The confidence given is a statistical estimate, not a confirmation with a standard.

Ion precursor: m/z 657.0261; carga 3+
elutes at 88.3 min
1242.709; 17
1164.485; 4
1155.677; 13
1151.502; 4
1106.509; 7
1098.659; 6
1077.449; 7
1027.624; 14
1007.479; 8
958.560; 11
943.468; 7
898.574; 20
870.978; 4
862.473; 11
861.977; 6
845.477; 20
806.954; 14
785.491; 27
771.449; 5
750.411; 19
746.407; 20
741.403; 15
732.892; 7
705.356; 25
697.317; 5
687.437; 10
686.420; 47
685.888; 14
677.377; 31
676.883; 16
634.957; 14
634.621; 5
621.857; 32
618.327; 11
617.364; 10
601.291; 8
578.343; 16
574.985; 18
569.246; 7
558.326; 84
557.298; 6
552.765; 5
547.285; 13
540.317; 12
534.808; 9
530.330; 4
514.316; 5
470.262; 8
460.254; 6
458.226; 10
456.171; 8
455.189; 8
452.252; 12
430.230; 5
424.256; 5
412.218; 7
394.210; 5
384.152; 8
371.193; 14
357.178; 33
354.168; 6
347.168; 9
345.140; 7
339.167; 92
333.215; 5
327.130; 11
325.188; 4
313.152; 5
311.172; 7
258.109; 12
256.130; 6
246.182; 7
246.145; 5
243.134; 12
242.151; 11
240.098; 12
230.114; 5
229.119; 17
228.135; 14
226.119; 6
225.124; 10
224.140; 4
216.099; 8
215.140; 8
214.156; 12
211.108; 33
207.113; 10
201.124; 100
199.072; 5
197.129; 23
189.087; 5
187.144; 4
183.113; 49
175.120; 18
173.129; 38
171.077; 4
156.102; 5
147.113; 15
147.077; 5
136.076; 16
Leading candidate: Q[Deamidated]VQLQ[Deamidated]QSGAELVKPGASVK
Confidence in the match: good
Competing matches: Q[Deamidated]VQLQQ[Deamidated]SGAELVKPGASVK (speculative)
PTMs: deamidation on Q1 and deamidation on Q5
Chemical formula: C85H145N23O30
Theoretical neutral mass: 1968.0528 Da
Matched intensity: 62%
Bonds covered: 15 of 18
Order not shown by the fragments: Q1-V2, P14-A16
Ion assignments for the leading candidate: 147.11 (y(1)), 246.18 (y(2)), 333.22 (y(3)), 558.33 (y(6)), 686.42 (y(7)), 785.49 (y(8)), 898.57 (y(9)), 1027.62 (y(10)), 514.32 (y(10) 2+), 1098.66 (y(11)), 1155.68 (y(12)), 578.34 (y(12) 2+), 1242.71 (y(13)), 621.86 (y(13) 2+), 685.89 (y(14) 2+), 750.41 (y(15) 2+), 806.95 (y(16) 2+), 870.98 (y(17) 2+), 229.12 (b(2)), 357.18 (b(3)), 470.26 (b(4)), 540.32 (y(6)-H2O), 676.88 (y(14)-H2O 2+), 677.38 (y(14)-NH3 2+), 741.40 (y(15)-H2O 2+), 861.98 (y(17)-H2O 2+), 862.47 (y(17)-NH3 2+), 211.11 (b(2)-H2O), 339.17 (b(3)-H2O), 452.25 (b(4)-H2O), 201.12 (a(2)), 214.16 (QL-CO internal), 215.14 (LQ[Deamidated]-CO internal), 216.10 (QS internal), 226.12 (PGA internal), 228.14 (VQ internal), 230.11 (Q[Deamidated]Q-CO internal), 242.15 (QL internal), 243.13 (LQ[Deamidated] internal), 258.11 (Q[Deamidated]Q internal), 313.15 (PGAS internal), 327.13 (Q[Deamidated]QS-H2O internal), 345.14 (Q[Deamidated]QS internal), 371.19 (QLQ[Deamidated] internal), 412.22 (PGASV internal), 458.23 (LQ[Deamidated]QS internal)

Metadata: Proteolysis: trypsin. The spectra come from Q Exactive HF, and fragmentation was by HCD.